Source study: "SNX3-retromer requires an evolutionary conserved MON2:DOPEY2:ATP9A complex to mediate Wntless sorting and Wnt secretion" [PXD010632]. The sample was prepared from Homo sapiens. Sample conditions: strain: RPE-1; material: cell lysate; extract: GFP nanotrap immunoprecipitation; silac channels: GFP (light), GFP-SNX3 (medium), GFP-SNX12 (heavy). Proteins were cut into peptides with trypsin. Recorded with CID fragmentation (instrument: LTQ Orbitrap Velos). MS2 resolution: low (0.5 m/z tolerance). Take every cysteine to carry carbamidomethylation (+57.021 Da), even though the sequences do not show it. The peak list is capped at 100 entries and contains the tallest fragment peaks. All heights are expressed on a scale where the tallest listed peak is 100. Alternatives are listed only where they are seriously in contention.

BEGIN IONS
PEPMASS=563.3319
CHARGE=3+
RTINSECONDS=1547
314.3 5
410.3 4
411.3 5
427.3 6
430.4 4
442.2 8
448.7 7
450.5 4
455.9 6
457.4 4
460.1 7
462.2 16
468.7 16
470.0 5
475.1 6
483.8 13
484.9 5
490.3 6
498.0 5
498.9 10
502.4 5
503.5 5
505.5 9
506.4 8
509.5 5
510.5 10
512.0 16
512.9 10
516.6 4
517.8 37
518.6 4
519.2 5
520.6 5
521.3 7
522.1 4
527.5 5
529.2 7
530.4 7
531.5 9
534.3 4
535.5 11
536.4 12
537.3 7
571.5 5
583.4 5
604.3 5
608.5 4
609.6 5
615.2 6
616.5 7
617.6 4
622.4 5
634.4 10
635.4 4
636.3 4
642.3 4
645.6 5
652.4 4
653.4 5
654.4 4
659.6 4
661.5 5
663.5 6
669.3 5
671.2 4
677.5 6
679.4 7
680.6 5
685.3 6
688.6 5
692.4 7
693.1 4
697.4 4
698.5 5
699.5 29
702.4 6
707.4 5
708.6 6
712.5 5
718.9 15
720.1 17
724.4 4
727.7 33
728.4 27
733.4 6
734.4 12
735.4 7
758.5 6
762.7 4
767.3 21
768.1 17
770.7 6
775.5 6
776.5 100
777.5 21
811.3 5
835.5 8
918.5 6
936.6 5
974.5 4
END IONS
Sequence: K[Label:13C(6)15N(2)]PPTDEELK[Label:13C(6)15N(2)]ETIK[Label:13C(6)15N(2)]K[Label:13C(6)15N(2)] (prob. 0.99)
Elemental formula: C49[13C]24H126N10[15N]8O25; Theoretical neutral mass: 1686.9709 Da; Explained intensity: 31%; Backbone bonds with an ion: 7 of 13; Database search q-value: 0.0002; Taxon: Homo sapiens; Measured neutral mass: 1686.974 Da; Order not fixed by the main ion series: P3-E7, T11-I12
Peak assignments: 442.2 is y7^2+, 505.5 is y4, 517.8 is y13^3+, 634.4 is y5, 635.4 is y5 13C, 699.5 is b12^2+, 718.9 is y12-H2O^2+, 727.7 is y12^2+, 767.3 is b13^2+ or y13-H2O^2+, 776.5 is y13^2+, 918.5 is b8